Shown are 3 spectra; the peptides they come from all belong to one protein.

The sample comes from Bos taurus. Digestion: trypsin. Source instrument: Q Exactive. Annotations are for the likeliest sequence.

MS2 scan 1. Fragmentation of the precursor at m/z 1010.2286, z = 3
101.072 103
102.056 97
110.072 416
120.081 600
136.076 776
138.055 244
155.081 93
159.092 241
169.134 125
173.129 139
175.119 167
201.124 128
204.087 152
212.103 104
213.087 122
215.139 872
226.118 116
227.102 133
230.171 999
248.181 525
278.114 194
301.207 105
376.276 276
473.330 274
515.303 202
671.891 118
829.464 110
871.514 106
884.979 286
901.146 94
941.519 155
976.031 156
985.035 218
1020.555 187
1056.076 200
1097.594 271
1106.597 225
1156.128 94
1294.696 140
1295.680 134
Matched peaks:
y2 +PV 215.139
b1 +(+229.16)-A 301.207
b3 +VD 515.303
b6 +QSV 829.464
b10(2+) 671.891
b14(2+) 884.979
b15(2+) +L 941.519
b16(2+) +S 985.035
b17(2+) +A 1020.555
b18(2+) +A 1056.076
b19(2+) +T 1106.597
b20(2+) +V 1156.128
b22(2+) +YN 1294.696
b16-H2O(2+) 976.031
b19-H2O(2+) 1097.594
int(LS-CO) 173.129
int(LS) 201.124
int(PE) 227.102
int(YN) 278.114
imm. Q 101.072
imm. E 102.056
imm. Y 136.076
cleaved tag 230.171
Best hit: (+229.16)-AVDQSVLLMRPEAELSAATVYNLLPV
Match probability: 0.99

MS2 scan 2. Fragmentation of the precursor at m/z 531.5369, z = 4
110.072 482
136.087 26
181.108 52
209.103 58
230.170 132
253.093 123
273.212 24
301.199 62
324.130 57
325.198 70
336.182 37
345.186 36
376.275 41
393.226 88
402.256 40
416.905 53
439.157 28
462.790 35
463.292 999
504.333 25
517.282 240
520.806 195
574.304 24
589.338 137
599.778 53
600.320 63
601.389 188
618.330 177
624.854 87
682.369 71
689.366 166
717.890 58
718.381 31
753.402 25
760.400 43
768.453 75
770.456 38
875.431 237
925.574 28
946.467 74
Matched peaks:
y1 +K(+229.16) 376.275
y3 +GA 504.333
y4 +P 601.389
y4(2+) 301.199
y7 +PAR 925.574
y7(2+) 463.292
y8(2+) +D 520.806
y9(2+) +H 589.338
y9(3+) 393.226
y10(2+) +A 624.854
y10(3+) 416.905
y11(2+) +D 682.369
y12(2+) +A 717.890
y13(2+) +A 753.402
b2 +(+229.16)-AT 402.256
b3 +D 517.282
b4 +T 618.330
b5 +A 689.366
b6 +A 760.400
b7 +D 875.431
b8 +A 946.467
b10(2+) +HD 599.778
b4-H2O 600.320
a1 273.212
int(AH-CO) 181.108
int(AH) 209.103
int(HD) 253.093
int(DAH) 324.130
int(PAR) 325.198
int(DAHD) 439.157
imm. H 110.072
cleaved tag 230.170
Best hit: (+229.16)-ATDTAADAHDPARPGAK(+229.16)
Match probability: 0.99

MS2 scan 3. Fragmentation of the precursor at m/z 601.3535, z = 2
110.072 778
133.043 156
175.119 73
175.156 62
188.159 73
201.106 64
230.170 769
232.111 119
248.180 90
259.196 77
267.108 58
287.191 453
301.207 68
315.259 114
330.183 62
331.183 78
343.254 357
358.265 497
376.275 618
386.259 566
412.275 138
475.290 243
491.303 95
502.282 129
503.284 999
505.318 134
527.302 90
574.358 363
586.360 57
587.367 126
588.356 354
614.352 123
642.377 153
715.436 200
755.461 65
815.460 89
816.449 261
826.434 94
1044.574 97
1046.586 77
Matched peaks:
y1 +K(+229.16) 376.275
y2 +N(+0.98) 491.303
y3 +P 588.356
y5 +PM 816.449
b1 +(+229.16)-G 287.191
b2 +V 386.259
b4 +PM 614.352
b6 +PN(+0.98) 826.434
a1 259.196
a2 358.265
a4 586.360
cleaved tag 230.170
Best hit: (+229.16)-GVPMPN(+0.98)K(+229.16)
Match probability: 0.99

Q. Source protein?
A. Alpha-2-macroglobulin (A2M, Q7SIH1).